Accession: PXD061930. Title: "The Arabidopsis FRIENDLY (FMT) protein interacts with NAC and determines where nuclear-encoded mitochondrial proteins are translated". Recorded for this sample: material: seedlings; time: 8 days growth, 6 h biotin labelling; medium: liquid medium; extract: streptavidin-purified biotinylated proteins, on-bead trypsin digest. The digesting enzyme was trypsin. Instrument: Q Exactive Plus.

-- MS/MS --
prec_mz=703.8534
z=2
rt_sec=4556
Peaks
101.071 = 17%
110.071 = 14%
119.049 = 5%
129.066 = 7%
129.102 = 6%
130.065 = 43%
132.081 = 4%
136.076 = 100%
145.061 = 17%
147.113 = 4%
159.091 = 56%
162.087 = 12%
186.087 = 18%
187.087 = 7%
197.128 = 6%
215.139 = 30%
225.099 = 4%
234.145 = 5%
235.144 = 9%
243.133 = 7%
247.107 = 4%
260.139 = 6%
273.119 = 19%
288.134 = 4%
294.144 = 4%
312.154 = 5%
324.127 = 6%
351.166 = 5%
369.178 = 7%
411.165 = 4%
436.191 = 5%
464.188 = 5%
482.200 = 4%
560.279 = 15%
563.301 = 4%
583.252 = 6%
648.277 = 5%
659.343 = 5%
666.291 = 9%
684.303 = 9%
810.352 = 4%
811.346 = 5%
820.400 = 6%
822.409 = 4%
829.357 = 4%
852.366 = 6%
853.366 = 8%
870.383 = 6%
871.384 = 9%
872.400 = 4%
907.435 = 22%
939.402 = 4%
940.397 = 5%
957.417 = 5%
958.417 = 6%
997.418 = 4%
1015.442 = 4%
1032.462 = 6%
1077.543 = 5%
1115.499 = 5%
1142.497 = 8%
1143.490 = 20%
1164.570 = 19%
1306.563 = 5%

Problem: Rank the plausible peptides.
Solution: EISGLSEQSLESK (0.99)

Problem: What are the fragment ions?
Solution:
101.071 Imm-Q
129.102 y1-H2O
147.113 y1
215.139 a2
234.145 y2
243.133 b2
312.154 b3-H2O
369.178 b4-H2O
563.301 y5
820.400 y7
907.435 y8
1077.543 y10
1164.570 y11